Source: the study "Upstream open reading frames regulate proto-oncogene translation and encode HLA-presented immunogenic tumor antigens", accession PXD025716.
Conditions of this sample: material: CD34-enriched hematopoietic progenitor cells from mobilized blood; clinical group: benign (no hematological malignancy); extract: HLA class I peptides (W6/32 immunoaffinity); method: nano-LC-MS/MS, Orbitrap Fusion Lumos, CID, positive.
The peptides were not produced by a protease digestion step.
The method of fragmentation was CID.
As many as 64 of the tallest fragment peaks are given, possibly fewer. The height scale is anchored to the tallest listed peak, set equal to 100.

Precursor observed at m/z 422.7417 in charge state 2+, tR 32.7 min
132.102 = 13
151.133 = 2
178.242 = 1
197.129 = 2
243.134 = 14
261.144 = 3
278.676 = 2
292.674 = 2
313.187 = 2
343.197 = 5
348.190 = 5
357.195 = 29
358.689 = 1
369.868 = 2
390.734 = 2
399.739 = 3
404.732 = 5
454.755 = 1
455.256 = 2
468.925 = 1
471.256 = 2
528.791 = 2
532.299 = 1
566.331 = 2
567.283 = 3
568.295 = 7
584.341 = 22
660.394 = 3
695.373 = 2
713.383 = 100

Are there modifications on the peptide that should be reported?
Nope.

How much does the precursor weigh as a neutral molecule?
843.469 Da, found by subtracting 1.00728 from the m/z and multiplying the difference by 2.

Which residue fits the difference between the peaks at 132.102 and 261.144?
The spacing comes out at 129.042. That corresponds to glutamate (E), residue mass 129.043.

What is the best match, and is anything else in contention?
- SPKASLEL	fairly confident

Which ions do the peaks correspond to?
y1 132.102
y2 261.144
y5 532.299
y6 660.394
b3 313.187
b5 471.256
b6 584.341
b6++ 292.674
b7 713.383
b7++ 357.195
y2-H2O 243.134
b6-H2O 566.331
b7-H2O 695.373
b7-H2O++ 348.190

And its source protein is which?
ADP-ribosylation factor GTPase-activating protein 2 (ARFGAP2, Q8N6H7), residues 201 to 208.